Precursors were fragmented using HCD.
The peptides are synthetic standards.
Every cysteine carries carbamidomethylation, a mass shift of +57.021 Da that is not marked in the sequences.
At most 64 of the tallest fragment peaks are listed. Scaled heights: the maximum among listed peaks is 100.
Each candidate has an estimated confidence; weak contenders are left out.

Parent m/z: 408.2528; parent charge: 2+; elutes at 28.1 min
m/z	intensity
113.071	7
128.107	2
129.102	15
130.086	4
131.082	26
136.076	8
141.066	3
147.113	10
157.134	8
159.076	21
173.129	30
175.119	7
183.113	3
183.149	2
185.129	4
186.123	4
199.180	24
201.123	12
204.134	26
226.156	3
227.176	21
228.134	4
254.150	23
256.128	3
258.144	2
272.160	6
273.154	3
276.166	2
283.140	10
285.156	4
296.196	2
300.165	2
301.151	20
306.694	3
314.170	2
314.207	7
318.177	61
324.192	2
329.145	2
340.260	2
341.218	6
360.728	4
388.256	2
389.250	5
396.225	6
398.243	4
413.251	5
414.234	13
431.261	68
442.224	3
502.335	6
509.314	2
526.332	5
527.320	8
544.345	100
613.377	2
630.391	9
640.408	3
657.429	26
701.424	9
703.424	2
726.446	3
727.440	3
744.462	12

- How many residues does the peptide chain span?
  Number of residues: 8.

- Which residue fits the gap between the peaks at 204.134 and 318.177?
  Taking the difference yields 114.043, in agreement with asparagine (N), residue mass 114.043.

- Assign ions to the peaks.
  y1 +K (147.113), y2 +G (204.134), y3 +N (318.177), y4 +L (431.261), y5 +L (544.345), y6 +I (657.429), y7 +S (744.462), b2 +AS (159.076), b3 +I (272.160), y1-H2O (129.102), y1-NH3 (130.086), y2-H2O (186.123), y3-H2O (300.165), y3-NH3 (301.151), y4-H2O (413.251), y4-NH3 (414.234), y5-NH3 (527.320), y6-NH3 (640.408), y7-H2O (726.446), y7-NH3 (727.440), b2-H2O (141.066), b3-H2O (254.150), a2 (131.082), int. SI-CO (173.129), int. SI-H2O (183.113), int. IL-CO (199.180), int. SI (201.123), int. IL (227.176), int. LN (228.134), int. LNG (285.156), int. SIL-H2O (296.196), int. SIL (314.207), int. ILL (340.260), int. LLN (341.218), int. LLNG (398.243)

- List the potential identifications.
  ASILLNGK
Confidence in the match: confident, 99%
Could also be: none in contention

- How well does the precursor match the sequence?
  Referenced to the computed m/z of 408.2529, the error is -0.3 ppm.

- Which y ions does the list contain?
  y1, y2, y3, y4, y5, y6 and y7.

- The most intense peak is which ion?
  Peak m/z 544.345 -> y5: the last 5 residues (LLNGK), charge 1+.